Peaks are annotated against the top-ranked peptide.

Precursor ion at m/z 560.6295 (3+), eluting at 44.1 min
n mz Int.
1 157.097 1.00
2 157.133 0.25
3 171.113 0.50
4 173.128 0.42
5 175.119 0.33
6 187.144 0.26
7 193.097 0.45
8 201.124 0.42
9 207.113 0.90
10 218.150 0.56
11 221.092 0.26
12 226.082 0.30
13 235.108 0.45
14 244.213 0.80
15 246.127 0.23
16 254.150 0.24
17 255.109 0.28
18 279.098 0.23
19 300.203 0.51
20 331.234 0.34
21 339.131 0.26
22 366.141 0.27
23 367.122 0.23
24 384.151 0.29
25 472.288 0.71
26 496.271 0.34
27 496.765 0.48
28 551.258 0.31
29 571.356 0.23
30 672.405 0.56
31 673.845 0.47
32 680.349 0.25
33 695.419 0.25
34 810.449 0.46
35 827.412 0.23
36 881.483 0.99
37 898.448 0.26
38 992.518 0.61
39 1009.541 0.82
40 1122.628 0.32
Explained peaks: 218.150: y2 +AK; 331.234: y3 +L; 695.419: y6 +NHI; 810.449: y7 +D; 881.483: y8 +A; 1009.541: y9 +Q; 1122.628: y10 +I; 157.097: b2 +GV; 201.124: y2-NH3; 992.518: y9-NH3; 496.271: y9-H2O(2+); 496.765: y9-NH3(2+)
Match: GVENGTIQADNHILAK
Estimated probability: 99%
Modifications: none | Chemical formula: C71H118N22O25 | Error: +1.7 ppm | Intensity explained: 39% | Bonds covered: 8 of 15 | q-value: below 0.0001 | Source protein: COP9 signalosome subunit, putative (EHI_068470, C4LU38) | Residues: 198-213 | Measured neutral mass: 1678.867 Da

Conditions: Species sampled: Entamoeba histolytica HM-1:IMSS. Sample details: strain: HM-1:IMSS; material: trophozoites; genotype: HA-EhRacM overexpression; treatment: DSP crosslinking; medium: BIS medium; extract: anti-HA co-immunoprecipitation eluate. Protein cleavage by trypsin. Instrument of acquisition: Orbitrap Fusion Lumos.